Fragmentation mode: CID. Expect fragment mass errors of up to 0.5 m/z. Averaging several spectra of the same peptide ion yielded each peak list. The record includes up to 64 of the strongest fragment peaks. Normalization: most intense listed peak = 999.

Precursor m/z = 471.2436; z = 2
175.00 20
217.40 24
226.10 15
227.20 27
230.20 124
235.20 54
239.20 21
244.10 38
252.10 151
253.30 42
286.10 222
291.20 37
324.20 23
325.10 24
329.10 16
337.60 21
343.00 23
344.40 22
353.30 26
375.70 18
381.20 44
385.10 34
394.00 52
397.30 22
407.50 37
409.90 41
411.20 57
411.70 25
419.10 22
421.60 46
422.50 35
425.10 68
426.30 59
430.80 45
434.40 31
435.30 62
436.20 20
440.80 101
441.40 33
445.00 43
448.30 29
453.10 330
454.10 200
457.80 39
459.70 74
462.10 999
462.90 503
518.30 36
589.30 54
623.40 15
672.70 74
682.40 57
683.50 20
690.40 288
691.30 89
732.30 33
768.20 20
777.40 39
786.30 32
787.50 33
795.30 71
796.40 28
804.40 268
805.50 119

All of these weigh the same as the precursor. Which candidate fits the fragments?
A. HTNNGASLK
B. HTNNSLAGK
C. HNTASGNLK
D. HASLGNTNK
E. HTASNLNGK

C
Per candidate, the matched b and y ions number 6 for A, 5 for B, 9 for C, 2 for D and 5 for E.

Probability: 99%
Fragment annotation: 252.10 b2+; 286.10 y6-H2O++; 325.10 a3+; 462.10 precursor-H2O++; 518.30 y5+; 589.30 y6+; 682.40 b7+; 683.50 b7+ 13C; 690.40 y7+; 691.30 y7+ 13C; 777.40 b8-H2O+; 795.30 b8+; 796.40 b8+ 13C; 804.40 y8+; 805.50 y8+ 13C